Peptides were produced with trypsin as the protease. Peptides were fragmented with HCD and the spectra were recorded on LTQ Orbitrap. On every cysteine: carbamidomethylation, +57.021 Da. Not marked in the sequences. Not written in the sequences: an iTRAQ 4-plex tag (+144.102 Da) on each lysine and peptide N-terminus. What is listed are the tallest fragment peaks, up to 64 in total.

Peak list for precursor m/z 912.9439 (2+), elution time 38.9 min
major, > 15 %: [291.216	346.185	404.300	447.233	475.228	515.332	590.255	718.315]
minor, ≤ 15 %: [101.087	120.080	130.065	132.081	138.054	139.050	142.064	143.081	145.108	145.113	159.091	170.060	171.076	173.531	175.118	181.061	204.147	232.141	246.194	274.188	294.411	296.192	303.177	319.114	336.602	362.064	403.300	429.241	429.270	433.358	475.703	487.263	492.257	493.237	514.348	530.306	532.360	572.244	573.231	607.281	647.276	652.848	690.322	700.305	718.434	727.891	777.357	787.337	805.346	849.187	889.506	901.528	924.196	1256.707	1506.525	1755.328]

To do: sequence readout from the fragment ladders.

The precursor m/z of 912.9439 at charge 2+ translates to a neutral mass of 1823.873 Da.

y series read C-terminus first; origin at water plus a proton (19.018):
y1 291.216: +272.198 = K(+144.10)
y2 404.300: +113.084 = L/I
y3 532.360: +128.060 = Q
y4 718.434: +186.074 = W
y6 889.506: +171.072 = a gap, perhaps G + N
Interval from the last y ion to the full peptide (MH+): 935.37 = an unread stretch

b ladder from the N-terminus, baseline proton = 1.007:
b1 232.141: +231.134 = S with the terminal +144.10
b2 346.185: +114.044 = N
b3 475.228: +129.043 = E
b4 590.255: +115.027 = D
b5 718.315: +128.060 = Q
b6 805.346: +87.031 = S

Joining the ladders at b 805.346 and y 889.506: 131.04 = M

These singly charged ions give only part of the sequence: SNEDQSM[171.072]WQLK. I and L are not distinguished.

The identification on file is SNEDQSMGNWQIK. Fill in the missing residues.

GN accounts for the 171.072 gap (calc. 171.064).
Whole peptide: calculated 1823.872 Da, measured 1823.873.

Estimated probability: 0.99
Fragment assignments: 145.108 is whole tag; 159.091 is immonium W; 204.147 is a1; 232.141 is b1; 274.188 is y1-NH3; 291.216 is y1; 346.185 is b2; 404.300 is y2; 447.233 is a3; 475.228 is b3; 514.348 is y3-H2O; 515.332 is y3-NH3; 532.360 is y3; 572.244 is b4-H2O; 573.231 is b4-NH3; 590.255 is b4; 690.322 is a5; 700.305 is b5-H2O; 718.315 is b5; 718.434 is y4; 777.357 is a6; 787.337 is b6-H2O; 805.346 is b6; 889.506 is y6